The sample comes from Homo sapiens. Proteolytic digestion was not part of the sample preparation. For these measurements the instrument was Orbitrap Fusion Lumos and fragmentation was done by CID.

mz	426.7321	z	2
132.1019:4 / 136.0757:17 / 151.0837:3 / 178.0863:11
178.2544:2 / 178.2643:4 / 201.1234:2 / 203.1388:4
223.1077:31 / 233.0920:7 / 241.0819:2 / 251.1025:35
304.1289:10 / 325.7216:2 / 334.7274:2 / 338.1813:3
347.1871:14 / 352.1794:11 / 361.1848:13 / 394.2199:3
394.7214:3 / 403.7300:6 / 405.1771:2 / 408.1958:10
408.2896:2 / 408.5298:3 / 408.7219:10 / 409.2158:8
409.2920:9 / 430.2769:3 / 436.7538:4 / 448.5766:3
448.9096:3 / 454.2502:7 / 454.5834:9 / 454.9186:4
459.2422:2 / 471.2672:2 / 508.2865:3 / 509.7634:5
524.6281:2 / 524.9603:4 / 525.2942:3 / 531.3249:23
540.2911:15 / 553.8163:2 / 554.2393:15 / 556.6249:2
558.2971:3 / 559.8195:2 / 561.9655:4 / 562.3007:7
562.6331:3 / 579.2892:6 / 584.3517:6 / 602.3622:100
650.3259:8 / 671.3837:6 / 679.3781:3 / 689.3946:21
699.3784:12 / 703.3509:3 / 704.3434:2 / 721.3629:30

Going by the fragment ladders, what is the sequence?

The neutral mass calculated from the precursor m/z 426.7321 and charge 2+ is 851.450 Da.

For the y series, read from the C-terminus and start from water plus a proton (19.018):
y1 132.1019: +113.0841 = L/I
y2 203.1388: +71.0369 = A
y4 430.2769: +227.1381 = a gap that fits A + R, or L/I + N, or Q + V (order open)
y5 531.3249: +101.0480 = T
y6 602.3622: +71.0373 = A
y7 689.3946: +87.0324 = S
From the last y ion up to MH+: 163.06 = Y

The b ions, taken from the N-terminus, build up from a proton (1.007):
b2 251.1025: +250.0952 = a gap that fits C + F, or S + Y (order open)
b? 579.2892: +328.1867 = an unread stretch
b? 650.3259: +71.0367 = A
b? 721.3629: +71.0370 = A
Going from the last b ion to the whole peptide (MH+ minus water): 113.08 = L/I

b 579.2892 plus y 430.2769 differs from the neutral mass plus two protons by 156.10 = R

Record: peptide YSATRAAL, matched; mass 851.450 Da, calculated. The ladders do not distinguish L from I.

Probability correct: 99%
Assigned peaks: 602.36 -> y6; 251.10 -> b2; 223.11 -> a2; 721.36 -> b7; 531.32 -> y5; 689.39 -> y7; 136.08 -> imm(Y); 361.18 -> b7²⁺; 352.18 -> b7-H2O²⁺; 304.13 -> b3-H2O; 650.33 -> b6; 233.09 -> b2-H2O; 579.29 -> b5; 584.35 -> y6-H2O; 671.38 -> y7-H2O; 132.10 -> y1; 203.14 -> y2; 430.28 -> y4; 703.35 -> b7-H2O; 405.18 -> b4-H2O